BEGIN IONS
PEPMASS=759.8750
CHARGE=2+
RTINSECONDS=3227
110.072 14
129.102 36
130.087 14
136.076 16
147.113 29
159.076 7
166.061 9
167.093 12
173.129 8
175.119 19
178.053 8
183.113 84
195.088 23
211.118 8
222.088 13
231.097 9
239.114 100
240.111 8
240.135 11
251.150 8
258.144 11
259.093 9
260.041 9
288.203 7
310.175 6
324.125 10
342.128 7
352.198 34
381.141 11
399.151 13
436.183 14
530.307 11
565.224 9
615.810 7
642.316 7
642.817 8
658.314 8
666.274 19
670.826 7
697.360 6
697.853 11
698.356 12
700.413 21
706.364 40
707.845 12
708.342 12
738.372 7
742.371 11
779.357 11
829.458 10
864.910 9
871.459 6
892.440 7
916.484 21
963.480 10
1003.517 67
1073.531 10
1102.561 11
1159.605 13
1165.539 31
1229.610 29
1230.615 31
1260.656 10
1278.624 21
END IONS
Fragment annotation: y1+ +R at 175.119 | y2+ +L at 288.203 | y4+ +NQ at 530.307 | y6+ +GI at 700.413 | y7+ +E at 829.458 | y8+ +S at 916.484 | y9+ +S at 1003.517 | y11+ +GV at 1159.605 | y12+ +T at 1260.656 | b2+ +EE at 259.093 | b3-H2O+ at 342.128 | b4-H2O+ at 399.151 | a2+ at 231.097 | int(TGV-H2O) at 240.135 | int(TGV) at 258.144
Candidates:
  EETGVSSEGINQLR 0.99
PTMs: none
Elemental formula: C61H103N19O26
Theoretical neutral mass: 1517.7322 Da
Error: +2.2 ppm
Explained intensity: 22%
Cleavages seen: 9 of 13
Protein: Odorant-binding protein 11 mRNA (A0A0C5BA91)
Protein positions: 36-49
Neutral mass: 1517.735 Da
Order taken from the database: G4-V5, G9-I10, N11-Q12
Likely also present: THISDALLTEC[+57.0215]EK (2+), giving y1+ at 147.113 | b2+ at 239.114 | b3+ at 352.198 | y3+ at 436.183 | y5+ at 666.274 | y6+ at 779.357 | y7+ at 892.440 | y8+ at 963.480 | y10+ at 1165.539 | y11+ at 1278.624

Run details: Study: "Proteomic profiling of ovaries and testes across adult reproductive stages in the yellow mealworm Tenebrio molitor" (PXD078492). The sample analysed here came from Tenebrio molitor. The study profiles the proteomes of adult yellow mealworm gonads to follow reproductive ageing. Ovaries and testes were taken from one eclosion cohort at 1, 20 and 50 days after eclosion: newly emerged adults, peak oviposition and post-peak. Experimental condition: material: ovary; time: 1 days post-eclosion. The proteins underwent trypsin digestion. Note that the data were acquired on Q Exactive HF with HCD fragmentation.